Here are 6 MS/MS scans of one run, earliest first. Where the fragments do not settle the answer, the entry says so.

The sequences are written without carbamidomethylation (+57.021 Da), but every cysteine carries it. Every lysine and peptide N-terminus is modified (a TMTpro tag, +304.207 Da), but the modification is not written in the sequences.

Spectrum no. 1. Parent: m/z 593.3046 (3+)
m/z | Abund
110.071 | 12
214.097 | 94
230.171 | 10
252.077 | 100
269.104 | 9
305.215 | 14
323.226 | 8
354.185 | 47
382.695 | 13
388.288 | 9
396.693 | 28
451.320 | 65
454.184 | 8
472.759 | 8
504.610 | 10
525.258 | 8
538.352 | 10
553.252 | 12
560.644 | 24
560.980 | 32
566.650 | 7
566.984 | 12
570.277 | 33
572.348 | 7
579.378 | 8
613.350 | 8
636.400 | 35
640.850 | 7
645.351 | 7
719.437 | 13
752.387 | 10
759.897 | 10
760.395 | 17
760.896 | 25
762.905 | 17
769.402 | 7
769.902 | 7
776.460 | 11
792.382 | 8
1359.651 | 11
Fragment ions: 451.320 y1 | 538.352 y2 | 472.759 b5^2+ | 572.348 b2-NH3 | 560.644 precursor-H3PO4^3+ | 305.215 intact tag | 560.980 precursor-H3PO4^3+ iso1
Plausible peptides:
  RQPEES[+79.9663]ESK - 80%
  RQPEESES[+79.9663]K - 10%
The site of the modification is ambiguous.

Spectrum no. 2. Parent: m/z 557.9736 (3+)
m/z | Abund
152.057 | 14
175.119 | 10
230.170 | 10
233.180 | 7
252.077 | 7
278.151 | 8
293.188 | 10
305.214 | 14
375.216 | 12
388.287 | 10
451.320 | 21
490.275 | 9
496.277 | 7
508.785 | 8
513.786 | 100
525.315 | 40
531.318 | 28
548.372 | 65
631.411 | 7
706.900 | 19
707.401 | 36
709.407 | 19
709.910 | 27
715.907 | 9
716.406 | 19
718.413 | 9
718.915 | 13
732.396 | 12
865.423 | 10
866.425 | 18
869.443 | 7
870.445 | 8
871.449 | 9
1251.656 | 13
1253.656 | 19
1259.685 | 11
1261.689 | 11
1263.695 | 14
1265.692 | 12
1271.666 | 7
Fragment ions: 451.320 y1 | 548.372 y2 | 375.216 b5^2+ | 631.411 y3-H3PO4 | 732.396 b5-NH3 | 513.786 b8-H3PO4^2+ | 525.315 precursor-H3PO4^3+ | 305.214 intact tag
Plausible peptides:
  GSGSRPPT[+79.9663]PK - 90%
Modifications: phosphorylation on T8
Elemental formula: C57[13C]14H121N16[15N]4O23P
Intensity explained: 39%

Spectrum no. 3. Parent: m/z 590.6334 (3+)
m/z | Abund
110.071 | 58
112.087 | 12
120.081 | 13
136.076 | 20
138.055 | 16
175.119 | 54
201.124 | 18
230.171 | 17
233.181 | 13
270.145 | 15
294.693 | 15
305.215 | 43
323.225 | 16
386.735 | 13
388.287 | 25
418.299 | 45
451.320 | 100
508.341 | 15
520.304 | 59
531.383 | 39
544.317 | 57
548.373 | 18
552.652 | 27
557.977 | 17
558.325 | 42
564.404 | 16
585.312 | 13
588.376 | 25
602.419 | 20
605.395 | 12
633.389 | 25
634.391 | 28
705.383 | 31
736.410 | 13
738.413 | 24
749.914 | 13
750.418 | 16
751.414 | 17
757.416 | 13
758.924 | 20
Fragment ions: 451.320 y1 | 588.376 y2 | 294.693 y2^2+ | 520.304 b3 | 705.383 b5 | 557.977 precursor-H3PO4^3+ | 110.071 imm(H) | 120.081 imm(F) | 136.076 imm(Y) | 305.215 intact tag
Plausible peptides:
  ASGANYS[+79.9663]FHK - 65%
  ASGANY[+79.9663]SFHK - 25%
The site of the modification is ambiguous.

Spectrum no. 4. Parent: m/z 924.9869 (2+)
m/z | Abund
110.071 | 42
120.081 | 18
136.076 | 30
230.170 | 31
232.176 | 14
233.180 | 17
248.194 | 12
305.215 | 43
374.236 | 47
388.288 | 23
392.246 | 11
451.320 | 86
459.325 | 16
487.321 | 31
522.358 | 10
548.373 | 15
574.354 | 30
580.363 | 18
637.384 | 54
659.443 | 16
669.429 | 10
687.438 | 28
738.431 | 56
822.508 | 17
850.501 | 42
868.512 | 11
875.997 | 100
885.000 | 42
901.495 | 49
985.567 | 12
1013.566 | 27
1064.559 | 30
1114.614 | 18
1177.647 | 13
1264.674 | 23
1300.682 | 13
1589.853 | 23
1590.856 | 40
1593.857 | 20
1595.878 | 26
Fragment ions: 451.320 y1 | 580.363 y2 | 637.384 y3 | 738.431 y4 | 901.495 y5 | 1064.559 y6 | 1177.647 y7 | 1264.674 y8 | 487.321 b2-H3PO4 | 574.354 b3-H3PO4 | 687.438 b4-H3PO4 | 850.501 b5-H3PO4 | 1013.566 b6-H3PO4 | 1114.614 b7-H3PO4 | 1300.682 b9-H3PO4 | 875.997 precursor-H3PO4^2+ | 136.076 imm(Y) | 305.215 intact tag
Plausible peptides:
  S[+79.9663]ISLYYTGEK - 90%
  SIS[+79.9663]LYYTGEK - 10%
The site of the modification is ambiguous.
Modifications: phosphorylation on S1
Elemental formula: C69[13C]14H132N13[15N]4O27P
Intensity explained: 59%

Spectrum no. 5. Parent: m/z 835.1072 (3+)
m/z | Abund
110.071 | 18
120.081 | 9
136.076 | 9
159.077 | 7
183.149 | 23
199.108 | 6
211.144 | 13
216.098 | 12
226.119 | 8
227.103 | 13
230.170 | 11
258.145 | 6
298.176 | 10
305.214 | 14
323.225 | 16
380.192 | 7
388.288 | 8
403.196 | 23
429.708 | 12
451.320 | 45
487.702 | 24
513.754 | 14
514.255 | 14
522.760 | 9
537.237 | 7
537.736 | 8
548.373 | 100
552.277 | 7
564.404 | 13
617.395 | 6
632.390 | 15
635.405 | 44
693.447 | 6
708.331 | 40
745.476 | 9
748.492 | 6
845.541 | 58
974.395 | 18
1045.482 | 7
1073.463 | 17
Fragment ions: 451.320 y1 | 548.373 y2 | 635.405 y3 | 748.492 y4 | 845.541 y5 | 552.277 b2 | 974.395 b6 | 1073.463 b7 | 617.395 y3-H2O | 708.331 b4-H3PO4 | 159.077 SA internal | 183.149 LP-CO internal | 211.144 LP internal | 216.098 SQ internal | 258.145 AVS internal | 298.176 PLS internal | 305.214 intact tag
Plausible peptides:
  SCSS[+79.9663]PAVSAVSQLPLSPK - 80%
  SCS[+79.9663]SPAVSAVSQLPLSPK - 20%
The site of the modification is ambiguous.

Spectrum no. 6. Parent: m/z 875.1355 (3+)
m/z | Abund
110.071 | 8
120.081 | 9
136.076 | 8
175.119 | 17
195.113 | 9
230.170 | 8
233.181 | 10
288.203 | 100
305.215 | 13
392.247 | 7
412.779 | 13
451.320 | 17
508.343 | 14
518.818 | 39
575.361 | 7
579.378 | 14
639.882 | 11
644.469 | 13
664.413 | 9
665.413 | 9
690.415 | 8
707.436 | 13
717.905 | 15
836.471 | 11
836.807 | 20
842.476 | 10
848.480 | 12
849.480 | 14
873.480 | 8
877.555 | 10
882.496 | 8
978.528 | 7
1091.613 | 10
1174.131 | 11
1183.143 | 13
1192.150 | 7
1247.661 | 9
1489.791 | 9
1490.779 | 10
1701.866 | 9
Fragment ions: 175.119 y1 | 288.203 y2 | 849.480 y7 | 978.528 y8 | 1091.613 y9 | 392.247 b1 | 412.779 b2^2+ | 518.818 b4^2+ | 575.361 b5^2+ | 639.882 b6^2+ | 1247.661 y11-H3PO4 | 1489.791 y13-H3PO4 | 1701.866 y15-H3PO4 | 717.905 b8-H3PO4^2+ | 882.496 b11-H3PO4^2+ | 842.476 precursor-H3PO4^3+ | 120.081 imm(F) | 305.215 intact tag
Plausible peptides:
  SKPDLESS[+79.9663]LESLVFDLR - 65%
  SKPDLES[+79.9663]SLESLVFDLR - 30%
The site of the modification is ambiguous.

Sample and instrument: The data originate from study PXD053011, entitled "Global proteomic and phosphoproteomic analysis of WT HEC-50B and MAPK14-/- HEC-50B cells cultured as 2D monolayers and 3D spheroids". In terms of species, the sample is from Homo sapiens. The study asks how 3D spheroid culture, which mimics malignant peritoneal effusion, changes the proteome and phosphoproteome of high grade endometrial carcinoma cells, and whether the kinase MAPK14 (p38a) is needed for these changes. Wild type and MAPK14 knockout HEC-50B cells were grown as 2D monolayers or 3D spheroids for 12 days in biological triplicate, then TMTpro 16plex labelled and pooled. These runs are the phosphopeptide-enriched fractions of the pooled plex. Sample conditions: strain: HEC-50B; material: cells; time: 12 days culture; extract: phosphopeptides (Fe-NTA enrichment); mixed conditions: wild type and MAPK14 knockout, 2D monolayer and 3D spheroid; fraction: 2. The digest was prepared with trypsin. Fragmentation was carried out by HCD, with Orbitrap Exploris 480 as the instrument.